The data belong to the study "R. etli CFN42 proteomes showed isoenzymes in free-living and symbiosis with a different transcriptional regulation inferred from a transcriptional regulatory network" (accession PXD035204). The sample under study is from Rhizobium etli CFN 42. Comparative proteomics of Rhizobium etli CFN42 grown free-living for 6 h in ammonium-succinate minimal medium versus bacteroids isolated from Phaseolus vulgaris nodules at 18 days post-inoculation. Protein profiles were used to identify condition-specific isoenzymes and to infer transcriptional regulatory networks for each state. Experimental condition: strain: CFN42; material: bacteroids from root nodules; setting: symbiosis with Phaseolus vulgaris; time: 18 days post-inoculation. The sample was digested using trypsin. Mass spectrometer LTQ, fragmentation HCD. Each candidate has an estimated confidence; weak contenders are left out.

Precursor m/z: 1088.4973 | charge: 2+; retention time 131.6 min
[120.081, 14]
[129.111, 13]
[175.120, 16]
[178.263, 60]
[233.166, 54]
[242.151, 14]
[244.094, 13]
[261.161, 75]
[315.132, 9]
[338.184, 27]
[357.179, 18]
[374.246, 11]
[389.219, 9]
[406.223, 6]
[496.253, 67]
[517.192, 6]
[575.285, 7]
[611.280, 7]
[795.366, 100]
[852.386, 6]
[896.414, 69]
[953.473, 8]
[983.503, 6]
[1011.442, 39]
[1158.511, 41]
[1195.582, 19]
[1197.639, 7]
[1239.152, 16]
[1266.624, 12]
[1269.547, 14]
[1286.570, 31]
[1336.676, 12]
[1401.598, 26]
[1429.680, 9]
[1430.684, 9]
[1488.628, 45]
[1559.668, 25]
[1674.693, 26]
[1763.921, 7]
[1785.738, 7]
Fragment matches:
| m/z | ion |
|---|---|
| 175.12 | y1 +R |
| 338.18 | y2 +Y |
| 496.25 | y4 +GT |
| 611.28 | y5 +D |
| 795.37 | y7 +PS |
| 896.41 | y8 +T |
| 1011.44 | y9 +D |
| 1158.51 | y10 +F |
| 1286.57 | y11 +Q |
| 1401.60 | y12 +D |
| 1488.63 | y13 +S |
| 1559.67 | y14 +A |
| 1674.69 | y15 +D |
| 261.16 | b2 +IF |
| 374.25 | b3 +I |
| 1269.55 | y11-17 |
| 1785.74 | y16-17 |
| 233.17 | a2 |
| 242.15 | internal IQ |
| 244.09 | internal QD |
| 315.13 | internal QDA |
| 357.18 | internal IQD |
| 389.22 | internal FIQ |
| 120.08 | imm(F) |
Candidates: {"IFIQDASDQFDTPSDGTYR": "secure"}
Error: +2.0 ppm | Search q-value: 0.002 | Specificity: one end was not made by the enzyme